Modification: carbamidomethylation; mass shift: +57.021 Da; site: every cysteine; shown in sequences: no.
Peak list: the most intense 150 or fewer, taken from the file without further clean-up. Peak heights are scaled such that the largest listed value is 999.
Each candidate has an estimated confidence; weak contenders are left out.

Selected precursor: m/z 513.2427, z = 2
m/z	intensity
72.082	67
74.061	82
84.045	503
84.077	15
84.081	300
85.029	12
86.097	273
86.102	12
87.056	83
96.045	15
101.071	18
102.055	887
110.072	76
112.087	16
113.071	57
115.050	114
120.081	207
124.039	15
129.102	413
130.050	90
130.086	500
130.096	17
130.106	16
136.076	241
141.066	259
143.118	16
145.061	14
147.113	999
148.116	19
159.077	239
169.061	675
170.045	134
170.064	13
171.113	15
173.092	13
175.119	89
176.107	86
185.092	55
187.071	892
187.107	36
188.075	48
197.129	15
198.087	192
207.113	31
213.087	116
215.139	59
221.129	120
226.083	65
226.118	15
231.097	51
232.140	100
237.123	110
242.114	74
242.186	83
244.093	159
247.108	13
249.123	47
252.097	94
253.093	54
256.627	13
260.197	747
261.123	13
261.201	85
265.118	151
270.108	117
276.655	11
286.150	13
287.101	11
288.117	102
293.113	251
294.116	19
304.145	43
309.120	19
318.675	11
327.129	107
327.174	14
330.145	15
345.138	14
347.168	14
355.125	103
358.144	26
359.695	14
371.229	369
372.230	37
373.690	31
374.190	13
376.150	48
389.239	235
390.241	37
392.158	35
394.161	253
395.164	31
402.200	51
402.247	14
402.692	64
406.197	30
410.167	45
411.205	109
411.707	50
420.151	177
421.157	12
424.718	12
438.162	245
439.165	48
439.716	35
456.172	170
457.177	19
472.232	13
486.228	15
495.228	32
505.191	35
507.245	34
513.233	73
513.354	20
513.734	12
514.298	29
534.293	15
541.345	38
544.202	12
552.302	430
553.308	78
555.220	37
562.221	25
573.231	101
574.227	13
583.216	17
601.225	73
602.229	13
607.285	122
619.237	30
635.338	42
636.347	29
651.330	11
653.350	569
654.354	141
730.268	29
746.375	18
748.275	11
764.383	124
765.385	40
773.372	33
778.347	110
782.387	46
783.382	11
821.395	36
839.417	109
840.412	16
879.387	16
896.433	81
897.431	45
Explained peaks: 147.11 (y1 +K), 260.20 (y2 +I), 389.24 (y3 +E), 552.30 (y4 +Y), 276.66 (y4++), 653.35 (y5 +T), 782.39 (y6 +E), 839.42 (y7 +G), 896.43 (y8 +G), 187.07 (b2 +EG), 244.09 (b3 +G), 129.10 (y1-H2O), 130.09 (y1-NH3), 242.19 (y2-H2O), 371.23 (y3-H2O), 534.29 (y4-H2O), 635.34 (y5-H2O), 764.38 (y6-H2O), 411.21 (y7-H2O++), 439.72 (y8-H2O++), 169.06 (b2-H2O), 226.08 (b3-H2O), 355.13 (b4-H2O), 456.17 (b5-H2O), 619.24 (b6-H2O), 748.28 (b7-H2O), 102.06 (a1), 159.08 (a2), 87.06 (internal GG-CO), 115.05 (internal GG), 213.09 (internal ET-H2O), 231.10 (internal ET), 237.12 (internal TY-CO), 247.11 (internal TY-H2O), 265.12 (internal TY), 270.11 (internal GET-H2O), 288.12 (internal GET), 293.11 (internal YE), 345.14 (internal GGET), 376.15 (internal ETY-H2O), 394.16 (internal ETY), 406.20 (internal YEI), 507.25 (internal TYEI), 74.06 (imm. T), 84.05 (imm. E-H2O), 84.08 (imm. K-NH3), 86.10 (imm. L/I), 136.08 (imm. Y), 148.12 (y1 M+1), 170.06 (b2-H2O M+1), 188.08 (b2 M+1), 261.20 (y2 M+1), 294.12 (internal YE M+1), 372.23 (y3-H2O M+1), 390.24 (y3 M+1), 395.16 (internal ETY M+1), 411.71 (y7-H2O++ M+1), 457.18 (b5-H2O M+1), 553.31 (y4 M+1), 636.35 (y5-H2O M+1), 654.35 (y5 M+1), 765.39 (y6-H2O M+1), 897.43 (y8 M+1)
Best candidate: EGGETYEIK
Assignment confidence: almost certain
Elemental formula: C44H68N10O18
Error: -0.4 ppm
Intensity explained: 74%
Cleavages seen: 8 of 8
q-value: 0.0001
Protein: RND transporter, hydrophobe/amphiphile efflux-1 (HAE1) family (MXAN_2967, Q1D847)
Position in protein: 738-746
Taxon: Myxococcus xanthus
Precursor neutral mass: 1024.471 Da

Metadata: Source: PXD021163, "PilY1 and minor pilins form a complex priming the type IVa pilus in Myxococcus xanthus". The sample originates from Myxococcus xanthus DK 1622. Sample conditions: strain: DK1622 derivative. Enzyme: trypsin. Recorded on Q Exactive.